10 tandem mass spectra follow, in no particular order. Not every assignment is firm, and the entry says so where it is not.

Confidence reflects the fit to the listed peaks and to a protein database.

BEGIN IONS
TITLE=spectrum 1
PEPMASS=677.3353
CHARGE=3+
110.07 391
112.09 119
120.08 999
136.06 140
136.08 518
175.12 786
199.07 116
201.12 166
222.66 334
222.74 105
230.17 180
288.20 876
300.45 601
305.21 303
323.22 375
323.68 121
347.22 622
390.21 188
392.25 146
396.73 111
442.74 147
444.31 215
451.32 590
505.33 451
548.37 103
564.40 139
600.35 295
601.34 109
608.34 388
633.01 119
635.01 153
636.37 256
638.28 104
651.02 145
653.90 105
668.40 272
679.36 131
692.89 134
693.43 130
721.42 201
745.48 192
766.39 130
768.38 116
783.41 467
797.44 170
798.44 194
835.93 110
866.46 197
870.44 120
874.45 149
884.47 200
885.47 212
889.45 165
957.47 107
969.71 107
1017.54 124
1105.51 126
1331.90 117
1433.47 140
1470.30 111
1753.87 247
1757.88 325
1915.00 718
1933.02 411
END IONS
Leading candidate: [TMTpro]-SLYESFVSS[Phospho]SDRLR
Assignment confidence: about even, 55%
Alternatives: [TMTpro]-SLYESFVS[Phospho]SSDRLR - less likely, 30%; [TMTpro]-SLYESFVSSS[Phospho]DRLR - less likely, 15%
Positional isomers that this scan does not fully resolve.
Organism: Homo sapiens
Identified fragments under the best match:
- immonium R-NH3, 112.09
- immonium F, 120.08
- immonium Y, 136.08
- y1, 175.12
- y3^2, 222.66
- y2, 288.20
- cleaved tag, 305.21
- y5^2, 323.68
- b1, 392.25
- y3, 444.31
- b2, 505.33
- b3, 668.40
- b4, 797.44
- b5-H2O, 866.46
- b5, 884.47
- b5+i, 885.47

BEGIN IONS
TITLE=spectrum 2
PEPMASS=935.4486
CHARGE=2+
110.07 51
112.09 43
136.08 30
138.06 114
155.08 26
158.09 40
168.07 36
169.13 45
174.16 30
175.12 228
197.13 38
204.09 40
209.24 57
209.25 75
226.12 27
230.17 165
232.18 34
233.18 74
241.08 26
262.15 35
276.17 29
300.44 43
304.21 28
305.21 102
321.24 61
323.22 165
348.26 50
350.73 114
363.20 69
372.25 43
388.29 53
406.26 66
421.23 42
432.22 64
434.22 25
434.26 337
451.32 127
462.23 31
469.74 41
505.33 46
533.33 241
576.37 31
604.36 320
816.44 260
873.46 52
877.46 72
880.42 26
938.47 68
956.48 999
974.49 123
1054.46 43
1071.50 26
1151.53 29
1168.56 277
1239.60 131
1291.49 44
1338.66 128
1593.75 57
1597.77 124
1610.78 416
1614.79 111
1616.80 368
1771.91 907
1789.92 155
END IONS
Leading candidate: [TMTpro]-EVAPDGPLQES[Phospho]STR
Assignment confidence: highly likely, 95%
Formula: C69[13C]7H126N19[15N]2O31P
Organism: Homo sapiens
Order not fixed by the main ion series: P4-D5, P7-S11
Identified fragments:
- immonium R-NH3, 112.09
- int GP, 155.08
- y1-NH3, 158.09
- y1, 175.12
- y2, 276.17
- cleaved tag, 305.21
- y3, 363.20
- a1, 406.26
- y4-H3PO4, 432.22
- b1, 434.26
- a2, 505.33
- b2, 533.33
- a3, 576.37
- b3, 604.36
- b5, 816.44
- b6, 873.46
- y9-H3PO4, 956.48
- y9, 1054.46
- y10-H3PO4, 1071.50
- y11-H3PO4, 1168.56
- y12-H3PO4, 1239.60
- y13-H3PO4, 1338.66

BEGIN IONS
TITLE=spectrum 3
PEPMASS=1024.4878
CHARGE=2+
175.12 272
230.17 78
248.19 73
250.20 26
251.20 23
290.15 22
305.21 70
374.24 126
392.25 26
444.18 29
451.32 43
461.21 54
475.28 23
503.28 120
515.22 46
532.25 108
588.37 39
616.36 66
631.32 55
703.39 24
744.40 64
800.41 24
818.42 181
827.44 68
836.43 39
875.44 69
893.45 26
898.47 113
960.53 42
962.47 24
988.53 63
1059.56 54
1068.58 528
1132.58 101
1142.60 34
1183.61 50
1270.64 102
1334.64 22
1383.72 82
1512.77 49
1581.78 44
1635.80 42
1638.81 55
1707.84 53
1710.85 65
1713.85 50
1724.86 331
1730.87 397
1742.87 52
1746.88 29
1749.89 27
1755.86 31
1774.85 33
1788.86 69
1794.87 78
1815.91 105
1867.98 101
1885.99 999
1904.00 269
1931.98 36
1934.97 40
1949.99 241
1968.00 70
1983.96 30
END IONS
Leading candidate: [TMTpro]-S[Phospho]ELSDGIAM[Oxidation]LVAGNDR
Assignment confidence: almost certain, 99%
Formula: C75[13C]7H140N21[15N]2O33PS
Organism: Homo sapiens
Order not fixed by the main ion series: S1-L3, S4-D5, G6-I7, A8-M9, G13-N14
Identified fragments:
- y1, 175.12
- y2, 290.15
- cleaved tag, 305.21
- y4-NH3, 444.18
- y4, 461.21
- b2-H3PO4, 503.28
- y5-NH3, 515.22
- y5, 532.25
- b3-H3PO4, 616.36
- y6, 631.32
- b4-H3PO4, 703.39
- y7, 744.40
- b5-H3PO4, 818.42
- y8-CH4SO, 827.44
- b6-H3PO4, 875.44
- y9-CH4SO, 898.47
- y9, 962.47
- b7-H3PO4, 988.53
- b8-H3PO4, 1059.56
- y11-CH4SO, 1068.58
- y11, 1132.58
- y12-CH4SO, 1183.61
- y13-CH4SO, 1270.64
- y13, 1334.64
- y14-CH4SO, 1383.72
- y15-CH4SO, 1512.77

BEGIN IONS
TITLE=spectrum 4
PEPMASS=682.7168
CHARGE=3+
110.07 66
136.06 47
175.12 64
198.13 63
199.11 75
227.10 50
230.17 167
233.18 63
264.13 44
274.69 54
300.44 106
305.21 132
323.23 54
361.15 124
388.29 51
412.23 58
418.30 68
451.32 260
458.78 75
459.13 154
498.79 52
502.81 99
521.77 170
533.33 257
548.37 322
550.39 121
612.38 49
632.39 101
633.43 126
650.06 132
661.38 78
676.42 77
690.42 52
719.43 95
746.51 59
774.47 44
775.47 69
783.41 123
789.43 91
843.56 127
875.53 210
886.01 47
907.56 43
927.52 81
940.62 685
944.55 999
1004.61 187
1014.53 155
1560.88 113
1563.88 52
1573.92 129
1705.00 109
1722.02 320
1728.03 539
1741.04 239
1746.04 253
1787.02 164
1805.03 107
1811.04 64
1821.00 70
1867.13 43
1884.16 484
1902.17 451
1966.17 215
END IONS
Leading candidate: [TMTpro]-LDVSRS[Phospho]PPLM[Oxidation]VK[TMTpro]
Assignment confidence: almost certain, 99%
Formula: C75[13C]14H155N18[15N]4O27PS
Organism: Homo sapiens
Order not fixed by the main ion series: P8-M10
Identified fragments:
- cleaved tag, 305.21
- b1, 418.30
- y1, 451.32
- y6^2, 502.81
- b6^2, 521.77
- b2, 533.33
- y2, 550.39
- b3, 632.39
- y3-CH4SO, 633.43
- p-H3PO4^3, 650.06
- p-CH4SO^3, 661.38
- b4, 719.43
- y4-CH4SO, 746.51
- y5-CH4SO, 843.56
- b5, 875.53
- y5, 907.56
- y6-CH4SO, 940.62
- b6-H3PO4, 944.55
- y6, 1004.61

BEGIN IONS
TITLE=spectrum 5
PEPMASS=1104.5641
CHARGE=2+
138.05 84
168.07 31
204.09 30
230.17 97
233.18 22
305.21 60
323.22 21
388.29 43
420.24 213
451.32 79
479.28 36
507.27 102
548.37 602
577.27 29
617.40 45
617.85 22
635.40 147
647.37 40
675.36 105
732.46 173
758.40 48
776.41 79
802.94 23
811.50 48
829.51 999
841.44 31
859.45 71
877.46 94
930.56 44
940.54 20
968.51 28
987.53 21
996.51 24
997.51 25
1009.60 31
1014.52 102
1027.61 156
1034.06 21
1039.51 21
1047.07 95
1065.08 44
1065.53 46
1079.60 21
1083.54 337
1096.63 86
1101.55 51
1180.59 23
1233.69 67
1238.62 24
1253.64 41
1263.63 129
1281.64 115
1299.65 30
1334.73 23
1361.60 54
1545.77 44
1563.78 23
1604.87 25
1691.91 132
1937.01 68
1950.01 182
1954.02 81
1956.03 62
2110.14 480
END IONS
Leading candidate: [TMTpro]-DSPATTHS[Phospho]PTPPSPK[TMTpro]
Assignment confidence: almost certain, 99%
Formula: C81[13C]14H153N20[15N]4O33P
Organism: Homo sapiens
Order not fixed by the main ion series: P3-A4
Identified fragments:
- cleaved tag, 305.21
- b1, 420.24
- y1, 451.32
- a2, 479.28
- b2, 507.27
- y2, 548.37
- y3-H2O, 617.40
- y3, 635.40
- a4, 647.37
- b4, 675.36
- y4, 732.46
- b5-H2O, 758.40
- b5, 776.41
- y5-H2O, 811.50
- y5, 829.51
- b6-H2O, 859.45
- b6, 877.46
- y6, 930.56
- b7-H2O, 996.51
- b7-H2O+i, 997.51
- y7-H2O, 1009.60
- b7, 1014.52
- y7, 1027.61
- b8-H3PO4, 1083.54
- y8-H3PO4, 1096.63
- b9-H3PO4, 1180.59
- y9-H3PO4, 1233.69
- b10-H3PO4, 1281.64
- y10-H3PO4, 1334.73
- b10-H2O, 1361.60

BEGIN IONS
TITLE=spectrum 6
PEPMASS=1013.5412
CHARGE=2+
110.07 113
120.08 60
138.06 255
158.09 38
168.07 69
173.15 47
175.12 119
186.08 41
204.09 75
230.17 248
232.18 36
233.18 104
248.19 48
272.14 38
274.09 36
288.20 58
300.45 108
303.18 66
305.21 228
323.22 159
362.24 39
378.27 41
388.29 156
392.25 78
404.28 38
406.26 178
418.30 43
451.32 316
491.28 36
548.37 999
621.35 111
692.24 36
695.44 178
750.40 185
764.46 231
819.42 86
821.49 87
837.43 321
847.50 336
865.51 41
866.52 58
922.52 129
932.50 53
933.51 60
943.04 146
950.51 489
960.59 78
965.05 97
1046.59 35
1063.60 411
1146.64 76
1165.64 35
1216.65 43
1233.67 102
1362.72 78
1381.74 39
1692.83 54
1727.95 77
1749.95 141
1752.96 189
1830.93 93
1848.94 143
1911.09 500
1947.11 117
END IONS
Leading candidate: [TMTpro]-TTNESLLTS[Phospho]FPK[TMTpro]
Assignment confidence: highly likely, 95%
Formula: C75[13C]14H147N16[15N]4O30P
Organism: Homo sapiens
Order not fixed by the main ion series: T2-N3, T8-S9
Identified fragments:
- immonium F, 120.08
- cleaved tag, 305.21
- a1, 378.27
- b1, 406.26
- y1, 451.32
- y2, 548.37
- b3, 621.35
- y3, 695.44
- b4, 750.40
- y4-H3PO4, 764.46
- b5-H2O, 819.42
- b5, 837.43
- y5-H3PO4, 865.51
- a6, 922.52
- b6-H2O, 932.50
- b6-H2O+i, 933.51
- b6, 950.51
- b7, 1063.60
- b8-H2O, 1146.64
- b9-H3PO4, 1233.67

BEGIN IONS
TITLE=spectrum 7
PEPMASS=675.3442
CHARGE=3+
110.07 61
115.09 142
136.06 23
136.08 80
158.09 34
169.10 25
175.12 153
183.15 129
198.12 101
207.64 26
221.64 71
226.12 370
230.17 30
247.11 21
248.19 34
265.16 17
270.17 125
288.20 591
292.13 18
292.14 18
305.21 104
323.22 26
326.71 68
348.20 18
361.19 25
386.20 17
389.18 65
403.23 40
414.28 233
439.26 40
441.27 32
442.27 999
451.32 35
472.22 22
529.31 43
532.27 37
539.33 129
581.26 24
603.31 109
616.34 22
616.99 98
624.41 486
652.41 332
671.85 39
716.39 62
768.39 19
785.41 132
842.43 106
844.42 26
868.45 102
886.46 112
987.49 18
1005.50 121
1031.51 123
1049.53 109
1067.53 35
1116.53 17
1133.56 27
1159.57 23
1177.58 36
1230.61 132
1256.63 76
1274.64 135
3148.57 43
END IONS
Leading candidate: [TMTpro]-HPLPQYTS[Phospho]LAEDLR
Assignment confidence: highly likely, 95%
Formula: C81[13C]7H140N21[15N]2O29P
Organism: Homo sapiens
Order not fixed by the main ion series: P4-Q5, Y6-S8
Identified fragments:
- immonium H, 110.07
- immonium Y, 136.08
- y1-NH3, 158.09
- y1, 175.12
- int PQ-CO, 198.12
- b1^2, 221.64
- int PQ, 226.12
- b2^2, 270.17
- y2, 288.20
- int QY, 292.13
- cleaved tag, 305.21
- b3^2, 326.71
- y3-NH3, 386.20
- int PQY, 389.18
- y3, 403.23
- a1, 414.28
- b5^2, 439.26
- b1, 442.27
- y4, 532.27
- b2, 539.33
- y5, 603.31
- a3, 624.41
- b3, 652.41
- y6, 716.39
- y7-H3PO4, 785.41
- y8-H3PO4, 886.46
- y9-H3PO4, 1049.53
- y10-H3PO4, 1177.58
- y11-H3PO4, 1274.64

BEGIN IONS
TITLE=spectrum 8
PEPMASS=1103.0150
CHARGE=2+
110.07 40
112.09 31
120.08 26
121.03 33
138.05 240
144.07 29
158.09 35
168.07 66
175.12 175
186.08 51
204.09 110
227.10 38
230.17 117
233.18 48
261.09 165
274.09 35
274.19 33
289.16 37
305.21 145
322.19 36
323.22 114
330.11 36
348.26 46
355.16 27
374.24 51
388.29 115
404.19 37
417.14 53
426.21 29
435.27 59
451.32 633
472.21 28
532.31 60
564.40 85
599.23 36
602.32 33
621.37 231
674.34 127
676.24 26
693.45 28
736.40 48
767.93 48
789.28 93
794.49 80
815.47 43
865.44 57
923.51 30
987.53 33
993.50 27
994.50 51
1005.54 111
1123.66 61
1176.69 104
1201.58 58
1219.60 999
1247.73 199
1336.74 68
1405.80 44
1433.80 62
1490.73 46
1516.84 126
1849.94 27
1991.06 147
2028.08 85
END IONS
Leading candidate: [TMTpro]-S[Phospho]GSSS[Phospho]PDSEITELK[TMTpro]
Assignment confidence: about even, 50%
Alternatives: [TMTpro]-S[Phospho]GSS[Phospho]SPDSEITELK[TMTpro] - less likely, 20%; [TMTpro]-S[Phospho]GS[Phospho]SSPDSEITELK[TMTpro] - less likely, 15%
Positional isomers that this scan does not fully resolve.
Organism: Homo sapiens
Identified fragments under the best match:
- cleaved tag, 305.21
- y1, 451.32
- b1, 472.21
- y2, 564.40
- y3, 693.45
- y4, 794.49
- y7, 1123.66

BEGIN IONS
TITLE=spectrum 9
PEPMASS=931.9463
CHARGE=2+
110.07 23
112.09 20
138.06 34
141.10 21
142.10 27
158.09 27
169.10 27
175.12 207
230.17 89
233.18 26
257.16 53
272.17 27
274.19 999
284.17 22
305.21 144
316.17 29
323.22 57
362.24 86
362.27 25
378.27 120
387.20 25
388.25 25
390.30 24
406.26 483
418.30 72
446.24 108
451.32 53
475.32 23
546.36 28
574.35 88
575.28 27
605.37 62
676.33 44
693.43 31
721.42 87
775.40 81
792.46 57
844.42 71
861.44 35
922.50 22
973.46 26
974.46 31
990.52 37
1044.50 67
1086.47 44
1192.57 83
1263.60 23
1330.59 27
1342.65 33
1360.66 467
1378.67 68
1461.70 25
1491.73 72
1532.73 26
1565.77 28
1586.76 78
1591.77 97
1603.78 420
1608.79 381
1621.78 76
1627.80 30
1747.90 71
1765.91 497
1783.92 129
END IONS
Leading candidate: [TMTpro]-TPAFAES[Phospho]VTEGDVR
Assignment confidence: almost certain, 99%
Formula: C71[13C]7H125N18[15N]2O30P
Organism: Homo sapiens
Order not fixed by the main ion series: P2-A3, E6-S7, G11-D12
Identified fragments:
- immonium R-NH3, 112.09
- int PA-CO, 141.10
- y1-NH3, 158.09
- int PA, 169.10
- y1, 175.12
- y2-NH3, 257.16
- y2, 274.19
- cleaved tag, 305.21
- int PAF, 316.17
- a1, 378.27
- int PAFA, 387.20
- b1, 406.26
- y4, 446.24
- a2, 475.32
- a3, 546.36
- b3, 574.35
- y5, 575.28
- y6, 676.33
- a4, 693.43
- b4, 721.42
- y7, 775.40
- b5, 792.46
- y8-H3PO4, 844.42
- y9-H3PO4, 973.46
- y9-H3PO4+i, 974.46
- b7-H3PO4, 990.52
- y10-H3PO4, 1044.50
- b12-H3PO4, 1491.73

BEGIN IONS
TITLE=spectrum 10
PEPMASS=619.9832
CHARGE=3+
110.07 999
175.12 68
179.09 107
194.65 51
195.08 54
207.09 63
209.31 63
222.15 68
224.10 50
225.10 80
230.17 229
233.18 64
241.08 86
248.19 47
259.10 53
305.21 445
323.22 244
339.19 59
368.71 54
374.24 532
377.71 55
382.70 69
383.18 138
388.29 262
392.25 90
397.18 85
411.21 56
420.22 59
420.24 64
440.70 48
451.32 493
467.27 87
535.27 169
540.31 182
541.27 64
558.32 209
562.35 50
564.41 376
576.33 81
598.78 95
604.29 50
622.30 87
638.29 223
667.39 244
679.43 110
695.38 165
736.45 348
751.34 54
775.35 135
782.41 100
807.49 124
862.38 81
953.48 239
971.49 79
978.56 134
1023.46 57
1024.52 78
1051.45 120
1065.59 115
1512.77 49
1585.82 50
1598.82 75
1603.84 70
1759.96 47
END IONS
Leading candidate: [TMTpro]-S[Phospho]PSHSGNAGDLK[TMTpro]
Assignment confidence: highly likely, 95%
Formula: C63[13C]14H127N18[15N]4O28P
Organism: Homo sapiens
Order not fixed by the main ion series: S1-H4, G6-N7
Identified fragments:
- immonium H, 110.07
- int SH-H2O, 207.09
- int SH, 225.10
- int SGN, 259.10
- cleaved tag, 305.21
- b4^2, 397.18
- b6-H3PO4^2, 420.22
- b5^2, 440.70
- y1, 451.32
- a2, 541.27
- b3-H3PO4, 558.32
- y2, 564.41
- b10-H3PO4^2, 598.78
- b3-H2O, 638.29
- y3, 679.43
- b4-H3PO4, 695.38
- y4, 736.45
- b4-H2O, 775.35
- b5-H3PO4, 782.41
- y5, 807.49
- b5-H2O, 862.38
- b7-H3PO4, 953.48
- y7, 978.56
- a7, 1023.46
- b8-H3PO4, 1024.52
- b7, 1051.45
- y8, 1065.59

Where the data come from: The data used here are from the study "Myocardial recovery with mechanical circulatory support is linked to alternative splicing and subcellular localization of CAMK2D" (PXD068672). The sample material stems from Homo sapiens. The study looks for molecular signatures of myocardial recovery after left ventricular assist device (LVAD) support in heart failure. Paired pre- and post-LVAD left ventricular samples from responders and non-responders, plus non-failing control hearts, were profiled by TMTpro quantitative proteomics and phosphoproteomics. Digestion of the proteins employed trypsin. Data acquired on Q Exactive HF-X. Multiply charged fragments may be listed at their singly charged m/z, since the data were charge-deconvoluted.